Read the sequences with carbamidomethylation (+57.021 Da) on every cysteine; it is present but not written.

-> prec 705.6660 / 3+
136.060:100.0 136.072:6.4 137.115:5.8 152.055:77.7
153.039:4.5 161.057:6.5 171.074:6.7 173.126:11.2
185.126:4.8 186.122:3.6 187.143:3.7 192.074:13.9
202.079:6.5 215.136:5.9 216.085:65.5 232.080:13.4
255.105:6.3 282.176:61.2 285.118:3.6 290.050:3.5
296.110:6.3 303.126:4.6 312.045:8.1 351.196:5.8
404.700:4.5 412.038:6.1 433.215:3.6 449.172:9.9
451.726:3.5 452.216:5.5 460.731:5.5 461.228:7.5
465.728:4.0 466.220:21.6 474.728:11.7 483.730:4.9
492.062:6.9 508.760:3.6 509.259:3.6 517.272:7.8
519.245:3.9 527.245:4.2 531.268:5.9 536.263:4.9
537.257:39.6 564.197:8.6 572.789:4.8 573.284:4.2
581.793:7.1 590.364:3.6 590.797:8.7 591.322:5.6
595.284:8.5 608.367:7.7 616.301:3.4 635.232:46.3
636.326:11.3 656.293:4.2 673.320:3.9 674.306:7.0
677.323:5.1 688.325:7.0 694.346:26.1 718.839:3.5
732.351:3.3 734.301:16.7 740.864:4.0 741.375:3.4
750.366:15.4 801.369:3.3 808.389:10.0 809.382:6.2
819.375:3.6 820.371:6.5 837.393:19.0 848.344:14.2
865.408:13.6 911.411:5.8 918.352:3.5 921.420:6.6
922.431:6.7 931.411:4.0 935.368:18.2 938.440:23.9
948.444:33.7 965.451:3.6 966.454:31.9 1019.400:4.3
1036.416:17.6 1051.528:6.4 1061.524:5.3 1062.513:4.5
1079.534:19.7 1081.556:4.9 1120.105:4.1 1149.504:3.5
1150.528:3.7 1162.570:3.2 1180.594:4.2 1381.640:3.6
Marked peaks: 185.126 y1+ +R(+10), 282.176 y2+ +P, 449.172 y3+ +S(ph), 564.197 y4+ +D, 635.232 y5+ +A, 734.301 y6+ +V, 848.344 y7+ +N, 935.368 y8+ +S, 1036.416 y9+ +T, 1149.504 y10+ +L, 595.284 b6+, 694.346 b7+ +V, 808.389 b8+ +N, 404.700 b8++, 865.408 b9+ +G, 433.215 b9++, 966.454 b10+ +T, 483.730 b10++, 1079.534 b11+ +L, 1180.594 b12+ +T, 590.797 b12++, 1381.640 b14+ +SN, 740.864 b15++ +V, 351.196 y3-H3PO4+, 216.085 y3-H2O++, 466.220 y4-H3PO4+, 537.257 y5-H3PO4+, 636.326 y6-H3PO4+, 750.366 y7-H3PO4+, 837.393 y8-H3PO4+, 918.352 y8-NH3+, 938.440 y9-H3PO4+, 1019.400 y9-NH3+, 1051.528 y10-H3PO4+, 677.323 b7-NH3+, 948.444 b10-H2O+, 474.728 b10-H2O++, 1061.524 b11-H2O+, 1062.513 b11-NH3+, 531.268 b11-H2O++, 1162.570 b12-H2O+, 581.793 b12-H2O++, 732.351 b15-NH3++, 187.143 internal TL-CO, 202.079 internal SN, 215.136 internal TL, 285.118 internal TSN-H2O, 303.126 internal TSN, 741.375 b15++ 13C, 809.382 b8+ 13C
Candidate sequences:
* K(+8)GTENGVNGTLTSNVADS(ph)PR(+10) | 99%
PTMs: a heavy SILAC label on K1, phosphorylation on S18 and a heavy SILAC label on R20; Elemental formula: C69[13C]12H138N21[15N]6O36P; Theoretical neutral mass: 2113.9760 Da; Matched intensity: 60%; Bonds covered: 14 of 19; Species: Homo sapiens; Observed mass: 2113.976 Da; Residues whose order the peaks leave open: K1-G6

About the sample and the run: Material from Homo sapiens was analysed. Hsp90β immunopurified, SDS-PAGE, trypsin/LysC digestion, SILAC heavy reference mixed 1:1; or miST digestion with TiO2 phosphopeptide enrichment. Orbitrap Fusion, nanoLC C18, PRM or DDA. Instrument for these spectra: Orbitrap Fusion.